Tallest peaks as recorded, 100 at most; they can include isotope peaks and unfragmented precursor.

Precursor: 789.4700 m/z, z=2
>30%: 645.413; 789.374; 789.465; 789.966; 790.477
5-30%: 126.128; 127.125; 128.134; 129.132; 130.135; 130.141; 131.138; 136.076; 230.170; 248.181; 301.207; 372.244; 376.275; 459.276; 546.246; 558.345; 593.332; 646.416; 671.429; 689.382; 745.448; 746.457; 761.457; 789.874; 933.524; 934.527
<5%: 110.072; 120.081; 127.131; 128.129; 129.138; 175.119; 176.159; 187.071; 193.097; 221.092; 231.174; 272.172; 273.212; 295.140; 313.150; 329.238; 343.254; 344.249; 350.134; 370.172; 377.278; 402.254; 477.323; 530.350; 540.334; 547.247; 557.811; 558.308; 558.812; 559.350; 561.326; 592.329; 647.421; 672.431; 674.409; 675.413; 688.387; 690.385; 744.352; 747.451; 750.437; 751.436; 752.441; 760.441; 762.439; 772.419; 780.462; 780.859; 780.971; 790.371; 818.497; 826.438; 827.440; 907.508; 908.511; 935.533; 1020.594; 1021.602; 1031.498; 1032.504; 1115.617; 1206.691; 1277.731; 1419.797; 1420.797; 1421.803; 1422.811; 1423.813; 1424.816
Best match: [+229.1629]-AASVLFDPATK[+229.1629]
Chance of being right: 99%
PTMs: a TMT 6/10/11-plex tag on the N-terminus and a TMT 6/10/11-plex tag on K11; Calculated monoisotopic mass: 1576.9230 Da; Precursor error: +1.5 ppm; Bonds covered: 9 of 10; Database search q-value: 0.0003; Organism: Oceanidesulfovibrio marinus; Residues the ladder does not order: P8-A9
Peak annotations:
- precursor^2, 789.465
- precursor^2 M+1, 789.966
- y4, 645.413
- b7, 933.524
- tag reporter, 130.135
- tag reporter, 126.128
- tag ion, 230.170
- tag reporter, 131.138
- tag reporter, 127.125
- tag reporter, 128.134
- tag reporter, 129.132
- tag reporter, 130.141
- y4 M+1, 646.416
- b7 M+1, 934.527
- y1, 376.275
- b1, 301.207
- b5, 671.429
- b4, 558.345
- b3, 459.276
- b2, 372.244
- y6, 907.508
- y2, 477.323
- y5, 760.441
- b6, 818.497
- y7, 1020.594
- y3-H2O, 530.350
- a1, 273.212
- imm. F, 120.081
- b7 M+2, 935.533
- b5 M+1, 672.431
- b4 M+1, 559.350
- b4-H2O, 540.334
- tag reporter, 127.131
- y6 M+1, 908.511
- precursor-H2O^2, 780.462
- tag reporter, 128.129
- y4 M+2, 647.421
- y7 M+1, 1021.602
- tag ion M+1, 231.174
- a2, 344.249
- y1 M+1, 377.278
- y10, 1277.731
- tag reporter, 129.138
- y9, 1206.691

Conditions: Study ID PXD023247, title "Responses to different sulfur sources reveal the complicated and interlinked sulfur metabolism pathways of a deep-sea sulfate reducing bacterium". Species of origin: Oceanidesulfovibrio marinus. Conditions of this sample: run type: fraction series; strain: CS1; material: cells. The proteins were cleaved with trypsin. Data were collected with HCD fragmentation on Q Exactive Plus.